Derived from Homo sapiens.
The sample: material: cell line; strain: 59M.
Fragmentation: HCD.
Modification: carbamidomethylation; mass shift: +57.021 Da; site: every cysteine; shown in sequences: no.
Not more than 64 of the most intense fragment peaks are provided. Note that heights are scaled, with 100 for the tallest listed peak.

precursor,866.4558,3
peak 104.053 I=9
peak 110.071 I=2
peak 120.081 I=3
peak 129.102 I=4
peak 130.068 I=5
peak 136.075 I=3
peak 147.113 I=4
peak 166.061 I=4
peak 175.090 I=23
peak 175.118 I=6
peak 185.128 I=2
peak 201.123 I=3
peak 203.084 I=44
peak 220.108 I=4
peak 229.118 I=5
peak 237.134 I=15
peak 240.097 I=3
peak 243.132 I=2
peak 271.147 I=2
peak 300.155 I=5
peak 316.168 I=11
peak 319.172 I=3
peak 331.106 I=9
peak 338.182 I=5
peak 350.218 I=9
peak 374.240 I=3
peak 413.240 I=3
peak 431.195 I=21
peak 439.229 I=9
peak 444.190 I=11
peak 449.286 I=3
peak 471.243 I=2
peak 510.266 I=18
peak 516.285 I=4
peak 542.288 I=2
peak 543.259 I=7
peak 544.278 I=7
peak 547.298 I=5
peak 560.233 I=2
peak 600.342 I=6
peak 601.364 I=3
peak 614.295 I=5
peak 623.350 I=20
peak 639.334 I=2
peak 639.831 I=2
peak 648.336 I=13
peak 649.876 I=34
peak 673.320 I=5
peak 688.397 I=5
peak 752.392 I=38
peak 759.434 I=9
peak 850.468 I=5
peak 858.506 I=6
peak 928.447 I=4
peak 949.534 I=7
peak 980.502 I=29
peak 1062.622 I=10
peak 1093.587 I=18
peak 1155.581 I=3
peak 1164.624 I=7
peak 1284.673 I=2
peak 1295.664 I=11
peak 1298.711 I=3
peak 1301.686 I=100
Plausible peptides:
* [Carbamyl]-REYQDLLNVKMALDIEIATYR | fairly confident, 90%
Modified residues: carbamylation on the N-terminus | Precursor error: +5.3 ppm | Share of listed intensity explained: 38% | Protein match: Vimentin (VIM, P08670) | Position in protein: 381-401 | Order not fixed by the main ion series: R1-K10, D14-I15
Peak assignments: 752.392 = y6, 980.502 = y8, 431.195 = internal MALD, 623.350 = y5, 1093.587 = y9, 510.266 = y4, 648.336 = y11^2, 316.168 = internal MAL, 1295.664 = y11, 104.053 = imm(M), 439.229 = y3, 1164.624 = y10, 175.118 = y1, 338.182 = y2, 300.155 = internal ALD, 547.298 = y9^2, 136.075 = imm(Y), 413.240 = internal ALDI, 471.243 = internal LDIE, 1284.673 = b10-H2O, 639.831 = y11-H2O^2 M+1, 639.334 = y11-H2O^2